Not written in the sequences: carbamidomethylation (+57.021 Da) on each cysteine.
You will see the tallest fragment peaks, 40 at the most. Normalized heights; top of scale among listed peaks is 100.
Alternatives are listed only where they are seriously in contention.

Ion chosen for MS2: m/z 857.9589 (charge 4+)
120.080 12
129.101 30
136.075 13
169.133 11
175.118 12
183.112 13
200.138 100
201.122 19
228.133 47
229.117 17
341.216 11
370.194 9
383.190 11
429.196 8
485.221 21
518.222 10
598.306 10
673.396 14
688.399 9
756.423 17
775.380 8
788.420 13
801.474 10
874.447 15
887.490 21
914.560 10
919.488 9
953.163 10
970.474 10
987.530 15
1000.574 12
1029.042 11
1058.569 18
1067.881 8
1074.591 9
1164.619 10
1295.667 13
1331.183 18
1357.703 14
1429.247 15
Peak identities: immonium F = 120.080, y1-H2O = 129.101, a2 = 200.138, LD-CO internal = 201.122, b2 = 228.133, LD internal = 229.117, b3 = 341.216, PVAD internal = 383.190, y5 = 673.396, y6 = 788.420, y7 = 887.490, y25+++ = 953.163, y8 = 1000.574, y17++ = 1029.042, y29+++ = 1067.881, y20++ = 1164.619, y22++ = 1295.667, y23++ = 1331.183, y11 = 1357.703, y25++ = 1429.247
Candidate sequences:
- NIIGSSPVADFSAIKELDTLNNEIVDLQREK (confidence 90%)
Chemical formula: C149H246N40O52 | Bond coverage: 12 of 30 | Protein's organism: Homo sapiens | Residues whose order the peaks leave open: N1-I2, G4-S6, P7-V8, D10-F11, S12-I14, K15-L20, N21-E23, L27-K31

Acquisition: This one is from Homo sapiens. Conditions of this sample: clinical group: histologically normal; time: fetal; material: heart; extract: basic reversed-phase peptide fractionation; method: basic reversed-phase fractionation, LTQ Orbitrap Elite; fraction: 29. Peptides were produced with trypsin as the protease. MS/MS fragmentation: HCD.